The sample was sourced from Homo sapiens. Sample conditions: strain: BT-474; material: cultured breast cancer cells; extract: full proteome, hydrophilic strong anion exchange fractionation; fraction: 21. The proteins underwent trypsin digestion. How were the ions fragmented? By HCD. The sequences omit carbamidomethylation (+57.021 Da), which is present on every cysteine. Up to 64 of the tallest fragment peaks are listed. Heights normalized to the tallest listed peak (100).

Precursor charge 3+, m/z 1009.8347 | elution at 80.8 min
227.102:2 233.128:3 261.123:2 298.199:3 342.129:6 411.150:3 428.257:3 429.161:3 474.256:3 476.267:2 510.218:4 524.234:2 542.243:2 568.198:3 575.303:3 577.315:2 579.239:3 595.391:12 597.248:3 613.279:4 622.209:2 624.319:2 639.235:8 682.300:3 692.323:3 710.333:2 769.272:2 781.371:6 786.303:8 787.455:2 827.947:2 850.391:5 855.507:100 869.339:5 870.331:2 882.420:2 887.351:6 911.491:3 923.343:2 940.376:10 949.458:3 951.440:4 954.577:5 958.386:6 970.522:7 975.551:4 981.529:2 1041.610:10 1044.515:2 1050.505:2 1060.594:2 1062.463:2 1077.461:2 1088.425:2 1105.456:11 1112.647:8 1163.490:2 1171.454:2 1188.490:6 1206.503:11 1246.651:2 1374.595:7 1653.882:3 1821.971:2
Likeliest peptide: [+43.0058]-HEEEAFTAFTPAPEDSLASVPYPPLLR
Estimated confidence: 99%
Also possible: n/a
Elemental formula: C138H203N33O44
Backbone bonds with an ion: 13 of 26
Protein: Small ribosomal subunit protein mS34 (MRPS34, P82930)
Location: 145-171
Species: Homo sapiens
Order taken from the database: H1-E4, P11-A12, P13-L17, P21-Y22, P23-R27
Peak annotations:
227.102 → int(PE)
233.128 → int(PY-CO)
261.123 → int(PY)
298.199 → y5²⁺
342.129 → int(PED)
428.257 → y7²⁺
429.161 → int(PEDS)
510.218 → int(PAPED)
542.243 → int(PEDSL)
568.198 → b4
595.391 → y5
597.248 → int(PAPEDS)
613.279 → int(PEDSLA)
639.235 → b5
786.303 → b6
855.507 → y7
869.339 → b7-H2O
887.351 → b7
911.491 → y17²⁺
940.376 → b8-H2O
954.577 → y8
958.386 → b8
1041.610 → y9
1077.461 → a9
1105.456 → b9
1112.647 → y10
1188.490 → b10-H2O
1206.503 → b10
1374.595 → b12
1653.882 → y15
1821.971 → y17